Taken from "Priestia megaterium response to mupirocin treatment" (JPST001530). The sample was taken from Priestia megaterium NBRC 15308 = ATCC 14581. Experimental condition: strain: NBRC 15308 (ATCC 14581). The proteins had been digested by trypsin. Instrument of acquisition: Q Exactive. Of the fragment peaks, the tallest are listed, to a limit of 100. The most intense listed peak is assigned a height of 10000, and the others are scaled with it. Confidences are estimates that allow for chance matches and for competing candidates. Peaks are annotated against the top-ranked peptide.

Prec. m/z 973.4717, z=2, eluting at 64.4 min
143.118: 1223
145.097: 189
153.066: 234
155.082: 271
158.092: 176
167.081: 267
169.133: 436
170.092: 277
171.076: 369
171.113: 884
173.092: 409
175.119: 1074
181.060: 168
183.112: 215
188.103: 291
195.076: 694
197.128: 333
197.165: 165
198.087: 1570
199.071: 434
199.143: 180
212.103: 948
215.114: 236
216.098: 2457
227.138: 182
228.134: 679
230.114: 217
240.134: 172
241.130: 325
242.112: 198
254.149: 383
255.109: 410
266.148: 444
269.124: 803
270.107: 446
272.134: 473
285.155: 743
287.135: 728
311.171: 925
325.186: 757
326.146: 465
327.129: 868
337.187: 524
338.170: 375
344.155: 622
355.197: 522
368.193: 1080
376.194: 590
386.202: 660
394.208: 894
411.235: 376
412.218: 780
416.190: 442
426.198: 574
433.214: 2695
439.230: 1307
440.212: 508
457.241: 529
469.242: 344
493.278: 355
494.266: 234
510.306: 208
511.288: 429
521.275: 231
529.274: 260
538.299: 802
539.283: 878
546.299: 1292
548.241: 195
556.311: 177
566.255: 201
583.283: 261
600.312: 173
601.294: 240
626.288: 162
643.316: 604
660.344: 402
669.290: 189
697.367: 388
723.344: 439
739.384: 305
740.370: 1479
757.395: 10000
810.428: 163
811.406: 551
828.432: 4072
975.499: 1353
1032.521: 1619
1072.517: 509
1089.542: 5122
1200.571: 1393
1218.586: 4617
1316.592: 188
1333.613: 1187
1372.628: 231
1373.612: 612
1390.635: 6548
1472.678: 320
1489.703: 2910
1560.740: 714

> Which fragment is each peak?
143.118 -> a2, 145.097 -> int(TA-CO), 155.082 -> int(TA-H2O), 158.092 -> y1-NH3, 171.113 -> b2, 173.092 -> int(TA), 175.119 -> y1, 188.103 -> int(NT-CO), 198.087 -> int(NT-H2O), 212.103 -> int(PN), 216.098 -> int(NT), 228.134 -> int(LN), 269.124 -> int(NTA-H2O), 272.134 -> y2-NH3, 285.155 -> b3, 287.135 -> int(NTA), 325.186 -> int(PNL), 368.193 -> b4-H2O, 376.194 -> y3, 386.202 -> b4, 416.190 -> y4-NH3, 433.214 -> y4, 439.230 -> b5-H2O, 440.212 -> b5-NH3, 457.241 -> b5, 469.242 -> int(PNLGS), 529.274 -> y5-NH3, 538.299 -> b6-H2O, 539.283 -> b6-NH3, 546.299 -> y5, 556.311 -> b6, 583.283 -> int(PNLGSN), 643.316 -> y6-NH3, 660.344 -> y6, 739.384 -> y7-H2O, 740.370 -> y7-NH3, 757.395 -> y7, 810.428 -> y8-H2O, 811.406 -> y8-NH3, 828.432 -> y8, 975.499 -> y9, 1032.521 -> y10, 1072.517 -> y11-NH3, 1089.542 -> y11, 1200.571 -> y12-H2O, 1218.586 -> y12, 1316.592 -> y13-NH3, 1333.613 -> y13, 1372.628 -> y14-H2O, 1373.612 -> y14-NH3, 1390.635 -> y14, 1472.678 -> y15-NH3, 1489.703 -> y15, 1560.740 -> y16

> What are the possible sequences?
#1 GLNTAVGDEGGFAPNLGSNR, 99%

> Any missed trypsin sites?
None present.